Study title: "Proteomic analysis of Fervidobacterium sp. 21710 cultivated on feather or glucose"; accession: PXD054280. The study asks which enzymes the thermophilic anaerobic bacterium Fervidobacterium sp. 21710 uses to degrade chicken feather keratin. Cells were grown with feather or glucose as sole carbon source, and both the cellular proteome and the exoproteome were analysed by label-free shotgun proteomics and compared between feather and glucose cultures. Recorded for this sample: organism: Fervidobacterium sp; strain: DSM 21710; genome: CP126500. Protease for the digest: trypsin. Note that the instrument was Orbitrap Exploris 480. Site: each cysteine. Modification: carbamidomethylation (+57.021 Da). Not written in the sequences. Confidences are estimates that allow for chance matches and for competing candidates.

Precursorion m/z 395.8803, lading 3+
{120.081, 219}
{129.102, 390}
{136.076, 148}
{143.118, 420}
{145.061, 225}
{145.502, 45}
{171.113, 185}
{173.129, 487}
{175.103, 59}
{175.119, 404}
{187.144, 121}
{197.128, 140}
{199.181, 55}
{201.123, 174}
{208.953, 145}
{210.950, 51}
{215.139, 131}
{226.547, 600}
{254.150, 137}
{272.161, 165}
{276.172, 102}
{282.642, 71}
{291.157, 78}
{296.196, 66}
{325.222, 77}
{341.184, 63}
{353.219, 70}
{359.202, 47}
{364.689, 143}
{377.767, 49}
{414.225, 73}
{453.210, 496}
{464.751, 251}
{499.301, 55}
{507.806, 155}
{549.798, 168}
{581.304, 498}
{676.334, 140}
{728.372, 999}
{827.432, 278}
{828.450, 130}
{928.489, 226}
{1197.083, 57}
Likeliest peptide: SGLTVFKYDR (firm, 99%)
Formula: C54H84N14O16; Theoretical neutral mass: 1184.6190 Da; Mass error: +0.1 ppm; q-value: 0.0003
Peak labels:
120.081,immonium F
136.076,immonium Y
143.118,internal GL-CO
145.061,b2
171.113,internal GL
173.129,internal TV-CO
175.119,y1
187.144,internal LT-CO
197.128,internal LT-H2O
201.123,internal TV
215.139,internal LT
254.150,internal GLT-H2O
272.161,internal GLT
276.172,internal FK
282.642,y4-NH3(2+)
291.157,y4(2+)
341.184,b4-H2O
364.689,y5(2+)
414.225,y6(2+)
453.210,y3
464.751,y7(2+)
549.798,y9(2+)
581.304,y4
728.372,y5
827.432,y6
928.489,y7